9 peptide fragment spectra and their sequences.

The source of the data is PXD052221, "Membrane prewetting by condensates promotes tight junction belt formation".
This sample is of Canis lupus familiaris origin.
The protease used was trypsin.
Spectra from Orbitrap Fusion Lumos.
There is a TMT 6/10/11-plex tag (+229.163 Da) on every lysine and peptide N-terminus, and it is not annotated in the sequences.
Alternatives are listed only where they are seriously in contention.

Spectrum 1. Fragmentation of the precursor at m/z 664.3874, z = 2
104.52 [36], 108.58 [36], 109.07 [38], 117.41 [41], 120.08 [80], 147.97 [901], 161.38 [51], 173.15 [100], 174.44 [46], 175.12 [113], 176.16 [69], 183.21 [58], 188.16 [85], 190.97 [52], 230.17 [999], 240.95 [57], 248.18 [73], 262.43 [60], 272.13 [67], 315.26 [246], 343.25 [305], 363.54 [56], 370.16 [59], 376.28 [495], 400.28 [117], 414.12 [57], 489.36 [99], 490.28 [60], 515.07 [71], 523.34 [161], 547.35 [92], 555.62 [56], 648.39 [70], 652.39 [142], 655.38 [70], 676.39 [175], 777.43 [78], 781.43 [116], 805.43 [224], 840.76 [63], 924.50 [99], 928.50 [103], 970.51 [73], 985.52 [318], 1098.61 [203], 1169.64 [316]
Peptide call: LGFQ[Deamidated]EFK - 0.99
Fragment ions: {"Imm-F": 120.08, "cleaved tag": 230.17, "a1": 315.26, "b1": 343.25, "y1": 376.28, "b2": 400.28, "y2": 523.34, "b3": 547.35, "a4": 648.39, "y3": 652.39, "prec-H2O 2+": 655.38, "b4": 676.39, "a5": 777.43, "y4": 781.43, "b5": 805.43, "y5": 928.50, "y6": 985.52}

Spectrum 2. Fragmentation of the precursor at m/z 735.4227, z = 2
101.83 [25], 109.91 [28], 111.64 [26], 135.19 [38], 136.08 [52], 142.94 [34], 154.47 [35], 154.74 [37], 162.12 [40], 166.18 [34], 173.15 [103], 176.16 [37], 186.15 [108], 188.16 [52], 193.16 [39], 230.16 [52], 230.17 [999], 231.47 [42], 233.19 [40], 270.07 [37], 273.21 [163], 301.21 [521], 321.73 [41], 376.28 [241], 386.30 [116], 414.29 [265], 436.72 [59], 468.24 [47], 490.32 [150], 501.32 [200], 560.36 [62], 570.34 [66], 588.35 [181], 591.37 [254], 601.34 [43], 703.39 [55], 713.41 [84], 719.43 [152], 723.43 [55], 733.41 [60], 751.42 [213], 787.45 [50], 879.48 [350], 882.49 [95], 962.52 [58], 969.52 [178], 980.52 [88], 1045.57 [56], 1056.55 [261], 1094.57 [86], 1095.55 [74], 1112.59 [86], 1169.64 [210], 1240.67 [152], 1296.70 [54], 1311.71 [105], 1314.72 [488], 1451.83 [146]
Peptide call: ALSSYQTNK - 0.99
Fragment ions: {"Imm-Y": 136.08, "cleaved tag": 230.17, "a1": 273.21, "b1": 301.21, "y1": 376.28, "a2": 386.30, "b2": 414.29, "y2": 490.32, "b3": 501.32, "a4": 560.36, "b4-H2O": 570.34, "b4": 588.35, "y3": 591.37, "y4": 719.43, "a5": 723.43, "b5-H2O": 733.41, "b5": 751.42, "b6": 879.48, "y5": 882.49, "y6": 969.52, "b7": 980.52, "y7": 1056.55, "b8": 1094.57, "y8": 1169.64}

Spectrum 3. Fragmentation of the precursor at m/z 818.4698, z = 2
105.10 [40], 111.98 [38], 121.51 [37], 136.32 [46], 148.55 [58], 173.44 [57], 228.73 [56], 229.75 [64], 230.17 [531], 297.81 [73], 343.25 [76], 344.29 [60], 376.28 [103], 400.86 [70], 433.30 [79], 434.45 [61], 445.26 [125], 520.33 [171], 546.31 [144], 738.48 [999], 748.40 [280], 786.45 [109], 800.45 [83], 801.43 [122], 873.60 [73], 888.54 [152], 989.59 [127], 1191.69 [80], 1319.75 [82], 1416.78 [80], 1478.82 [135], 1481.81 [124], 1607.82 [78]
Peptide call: SGATTTAPSLSGK - 0.99
Fragment ions: {"cleaved tag": 230.17, "y1": 376.28, "y2": 433.30, "b3": 445.26, "y3": 520.33, "b4": 546.31, "b6": 748.40, "b7-H2O": 801.43, "y7": 888.54, "y8": 989.59, "y10": 1191.69, "y12": 1319.75}

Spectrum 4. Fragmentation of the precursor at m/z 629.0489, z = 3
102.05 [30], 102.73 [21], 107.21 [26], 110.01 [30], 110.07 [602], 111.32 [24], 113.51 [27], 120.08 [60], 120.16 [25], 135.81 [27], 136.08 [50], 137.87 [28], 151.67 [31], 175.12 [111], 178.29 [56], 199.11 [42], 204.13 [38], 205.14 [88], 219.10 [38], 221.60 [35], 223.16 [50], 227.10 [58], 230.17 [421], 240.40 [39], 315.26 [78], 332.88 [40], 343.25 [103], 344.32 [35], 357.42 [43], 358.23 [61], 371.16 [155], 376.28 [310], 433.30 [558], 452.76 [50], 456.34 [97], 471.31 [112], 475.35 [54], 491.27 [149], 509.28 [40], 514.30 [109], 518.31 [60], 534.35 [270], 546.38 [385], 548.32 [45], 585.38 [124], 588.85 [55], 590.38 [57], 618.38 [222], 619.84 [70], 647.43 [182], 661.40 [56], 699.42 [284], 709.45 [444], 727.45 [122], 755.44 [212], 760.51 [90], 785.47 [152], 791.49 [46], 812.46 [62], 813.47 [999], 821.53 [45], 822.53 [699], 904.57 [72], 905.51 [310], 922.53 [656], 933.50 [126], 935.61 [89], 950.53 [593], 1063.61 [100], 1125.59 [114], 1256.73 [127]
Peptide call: IIENNHILYLGK - 0.99
Fragment ions: {"Imm-E": 102.05, "Imm-H": 110.07, "Imm-Y": 136.08, "cleaved tag": 230.17, "a1": 315.26, "b1": 343.25, "y1": 376.28, "y2": 433.30, "b2": 456.34, "y3": 546.38, "b3": 585.38, "b8 2+": 588.85, "b4": 699.42, "y4": 709.45, "b11 2+": 755.44, "a5": 785.47, "b5": 813.47, "y5": 822.53, "a6": 922.53, "b6-NH3": 933.50, "y6": 935.61, "b6": 950.53, "b7": 1063.61}

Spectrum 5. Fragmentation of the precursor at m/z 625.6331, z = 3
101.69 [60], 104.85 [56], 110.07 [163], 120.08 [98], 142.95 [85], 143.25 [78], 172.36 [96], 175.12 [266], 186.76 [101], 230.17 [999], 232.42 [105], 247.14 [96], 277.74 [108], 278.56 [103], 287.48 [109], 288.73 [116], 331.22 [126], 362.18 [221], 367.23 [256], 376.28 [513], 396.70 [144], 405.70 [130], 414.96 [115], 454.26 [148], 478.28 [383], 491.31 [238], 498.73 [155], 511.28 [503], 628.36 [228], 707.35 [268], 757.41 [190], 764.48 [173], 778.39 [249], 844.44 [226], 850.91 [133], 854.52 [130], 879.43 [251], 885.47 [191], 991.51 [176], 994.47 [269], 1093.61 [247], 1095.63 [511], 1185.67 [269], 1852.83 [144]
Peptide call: HSGPN[Deamidated]SADTANDGFVR - 0.95
Fragment ions: {"Imm-H": 110.07, "Imm-F": 120.08, "y1": 175.12, "cleaved tag": 230.17, "b3-H2O 2+": 247.14, "b5 2+": 362.18, "b1": 367.23, "b6-H2O 2+": 396.70, "b6 2+": 405.70, "b2": 454.26, "y4": 478.28, "b8 2+": 498.73, "b3": 511.28, "y6": 707.35, "y7": 778.39, "y8": 879.43, "y9": 994.47}

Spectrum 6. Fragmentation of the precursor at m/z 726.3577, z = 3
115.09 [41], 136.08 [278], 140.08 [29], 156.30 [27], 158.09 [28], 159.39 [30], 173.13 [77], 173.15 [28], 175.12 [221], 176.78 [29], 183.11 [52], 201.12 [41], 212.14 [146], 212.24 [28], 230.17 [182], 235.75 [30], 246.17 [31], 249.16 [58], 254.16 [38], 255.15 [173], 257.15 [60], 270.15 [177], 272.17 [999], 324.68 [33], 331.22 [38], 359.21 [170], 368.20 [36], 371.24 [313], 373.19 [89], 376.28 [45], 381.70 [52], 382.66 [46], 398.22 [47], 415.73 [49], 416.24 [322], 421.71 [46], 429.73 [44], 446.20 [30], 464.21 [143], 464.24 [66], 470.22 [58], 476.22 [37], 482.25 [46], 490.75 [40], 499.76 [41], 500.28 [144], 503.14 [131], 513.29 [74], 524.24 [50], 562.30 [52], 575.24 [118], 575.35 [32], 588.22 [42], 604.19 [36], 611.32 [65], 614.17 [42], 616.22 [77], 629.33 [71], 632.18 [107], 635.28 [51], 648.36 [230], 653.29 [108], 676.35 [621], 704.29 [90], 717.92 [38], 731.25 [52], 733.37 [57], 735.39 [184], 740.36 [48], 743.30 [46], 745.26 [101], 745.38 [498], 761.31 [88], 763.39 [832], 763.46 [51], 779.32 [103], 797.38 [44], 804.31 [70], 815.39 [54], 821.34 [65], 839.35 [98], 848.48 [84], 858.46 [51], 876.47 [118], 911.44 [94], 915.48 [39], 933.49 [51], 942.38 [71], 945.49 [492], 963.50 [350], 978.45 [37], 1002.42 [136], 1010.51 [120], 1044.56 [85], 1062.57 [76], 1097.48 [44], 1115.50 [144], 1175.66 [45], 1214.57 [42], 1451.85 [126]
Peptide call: EGPYSISVLYGEEEVPR with an aluminium ion in place of three protons (+23.958 Da) (unlocalised) - 0.90
Fragment ions: {"Imm-Y": 136.08, "y1-NH3": 158.09, "int. SI-CO": 173.13, "y1": 175.12, "int. SI-H2O": 183.11, "int. SI": 201.12, "cleaved tag": 230.17, "y2-H2O": 254.16, "y2-NH3": 255.15, "y2": 272.17, "a1": 331.22, "b1": 359.21, "y3": 371.24, "y6-H2O 2+": 382.66, "b2-H2O": 398.22, "b2": 416.24, "y4": 500.28, "int. YGEE[Cation:Al]": 503.14, "b3": 513.29, "y5-H2O": 635.28, "a4": 648.36, "y5": 653.29, "b4": 676.35, "a5": 735.39, "b5-H2O": 745.38, "b5": 763.39, "y7-H2O": 821.34, "y7": 839.35, "a6": 848.48, "b6-H2O": 858.46, "b6": 876.47, "b7-H2O": 945.49, "b7": 963.50, "y8": 1002.42, "b8-H2O": 1044.56, "b8": 1062.57, "y9-H2O": 1097.48, "y9": 1115.50, "b9": 1175.66, "y10": 1214.57}

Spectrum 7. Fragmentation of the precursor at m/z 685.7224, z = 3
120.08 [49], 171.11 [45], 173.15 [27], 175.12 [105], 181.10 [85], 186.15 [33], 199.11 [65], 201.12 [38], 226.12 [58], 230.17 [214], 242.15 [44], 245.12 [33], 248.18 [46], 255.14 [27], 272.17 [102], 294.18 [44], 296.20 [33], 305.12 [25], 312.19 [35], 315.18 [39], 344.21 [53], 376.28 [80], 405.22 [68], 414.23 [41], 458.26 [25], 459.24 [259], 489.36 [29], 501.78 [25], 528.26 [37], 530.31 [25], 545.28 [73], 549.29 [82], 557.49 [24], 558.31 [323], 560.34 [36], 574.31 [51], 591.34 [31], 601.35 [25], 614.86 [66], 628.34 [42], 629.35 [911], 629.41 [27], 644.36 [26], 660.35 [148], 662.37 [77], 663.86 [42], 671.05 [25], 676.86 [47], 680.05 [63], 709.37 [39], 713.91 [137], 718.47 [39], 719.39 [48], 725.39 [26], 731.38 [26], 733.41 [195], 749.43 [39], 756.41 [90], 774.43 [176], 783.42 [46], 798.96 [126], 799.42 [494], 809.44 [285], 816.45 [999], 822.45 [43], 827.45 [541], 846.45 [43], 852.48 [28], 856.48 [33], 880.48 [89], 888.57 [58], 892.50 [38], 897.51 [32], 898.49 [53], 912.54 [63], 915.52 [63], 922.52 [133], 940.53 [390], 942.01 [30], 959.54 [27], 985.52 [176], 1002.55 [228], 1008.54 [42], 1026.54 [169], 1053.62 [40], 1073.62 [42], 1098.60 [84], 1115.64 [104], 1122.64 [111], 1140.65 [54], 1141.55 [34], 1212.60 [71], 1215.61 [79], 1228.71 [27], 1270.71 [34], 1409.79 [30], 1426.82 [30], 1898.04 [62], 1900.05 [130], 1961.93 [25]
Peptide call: NDVAPTLLSVPQYRPR - 0.99
Fragment ions: {"int. VA": 171.11, "y1": 175.12, "int. PT-H2O": 181.10, "int. PT": 199.11, "int. LS": 201.12, "int. PQ": 226.12, "cleaved tag": 230.17, "y2-NH3": 255.14, "y2": 272.17, "int. PTL-H2O": 294.18, "int. PTL": 312.19, "b1": 344.21, "y7 2+": 458.26, "b2": 459.24, "y8 2+": 501.78, "a3": 530.31, "int. PQYR": 545.28, "b3": 558.31, "y4-NH3": 574.31, "y4": 591.34, "a4": 601.35, "y10 2+": 614.86, "b4": 629.35, "prec-NH3 3+": 680.05, "b5-NH3": 709.37, "y12 2+": 713.91, "y5": 719.39, "y13 2+": 749.43, "y14 2+": 798.96, "y6-NH3": 799.42, "b6-H2O": 809.44, "y6": 816.45, "b6": 827.45, "y15 2+": 856.48, "b14 2+": 892.50, "y7-NH3": 898.49, "a7": 912.54, "y7": 915.52, "b7-H2O": 922.52, "b7": 940.53, "y8-NH3": 985.52, "y8": 1002.55, "b8": 1053.62, "y9-NH3": 1098.60, "y9": 1115.64, "b9-H2O": 1122.64, "b9": 1140.65, "y10": 1228.71, "y12-NH3": 1409.79, "y12": 1426.82}

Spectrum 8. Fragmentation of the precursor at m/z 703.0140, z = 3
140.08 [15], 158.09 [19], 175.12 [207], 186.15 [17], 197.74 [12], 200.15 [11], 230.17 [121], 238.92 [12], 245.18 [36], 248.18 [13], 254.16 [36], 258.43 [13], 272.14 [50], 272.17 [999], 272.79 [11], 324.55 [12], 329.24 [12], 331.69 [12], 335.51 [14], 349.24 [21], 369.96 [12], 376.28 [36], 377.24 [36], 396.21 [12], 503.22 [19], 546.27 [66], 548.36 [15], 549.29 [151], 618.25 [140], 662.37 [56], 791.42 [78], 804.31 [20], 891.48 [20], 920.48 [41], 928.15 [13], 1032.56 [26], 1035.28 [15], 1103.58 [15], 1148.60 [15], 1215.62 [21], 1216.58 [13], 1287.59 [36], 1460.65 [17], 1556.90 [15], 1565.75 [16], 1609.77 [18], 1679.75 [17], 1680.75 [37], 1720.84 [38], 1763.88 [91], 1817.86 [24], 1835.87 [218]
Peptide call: FGDLEQLADSGSDRDPR - 0.99
Fragment ions: {"y1-NH3": 158.09, "y1": 175.12, "cleaved tag": 230.17, "y2-H2O": 254.16, "int. DR": 272.14, "y2": 272.17, "a1": 349.24, "b1": 377.24, "b3": 549.29, "b4": 662.37, "b5": 791.42, "b7": 1032.56, "b14": 1720.84, "b15-H2O": 1817.86, "b15": 1835.87}

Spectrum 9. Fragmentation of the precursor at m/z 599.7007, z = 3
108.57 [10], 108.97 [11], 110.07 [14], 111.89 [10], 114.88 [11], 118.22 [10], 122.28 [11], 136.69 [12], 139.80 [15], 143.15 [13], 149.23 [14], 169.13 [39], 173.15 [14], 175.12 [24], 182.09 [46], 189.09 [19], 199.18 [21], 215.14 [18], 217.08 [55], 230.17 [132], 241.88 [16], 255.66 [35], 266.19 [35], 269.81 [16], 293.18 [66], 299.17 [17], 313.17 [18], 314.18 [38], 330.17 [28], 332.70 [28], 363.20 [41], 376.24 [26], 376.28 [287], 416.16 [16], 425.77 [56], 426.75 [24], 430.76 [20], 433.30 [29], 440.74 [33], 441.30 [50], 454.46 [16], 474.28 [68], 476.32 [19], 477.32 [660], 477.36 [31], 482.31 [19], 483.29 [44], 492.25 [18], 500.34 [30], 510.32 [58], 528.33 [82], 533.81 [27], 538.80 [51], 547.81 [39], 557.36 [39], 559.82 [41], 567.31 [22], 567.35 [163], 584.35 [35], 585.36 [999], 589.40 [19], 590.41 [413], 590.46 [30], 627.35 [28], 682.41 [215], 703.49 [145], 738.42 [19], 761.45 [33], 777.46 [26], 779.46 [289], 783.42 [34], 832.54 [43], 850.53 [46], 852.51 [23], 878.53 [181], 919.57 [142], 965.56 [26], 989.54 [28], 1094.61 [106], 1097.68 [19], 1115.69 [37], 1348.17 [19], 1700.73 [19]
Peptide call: HLSRELELRGK with an M+1 precursor - 0.98
Fragment ions: {"Imm-H": 110.07, "cleaved tag": 230.17, "y1": 376.28, "b5 2+": 426.75, "y2": 433.30, "b6-H2O 2+": 474.28, "b6 2+": 483.29, "b7-H2O 2+": 538.80, "b7 2+": 547.81, "b3": 567.35, "y3": 589.40, "y3 M+1": 590.41, "b9 2+": 682.41, "b6": 965.56, "b7": 1094.61}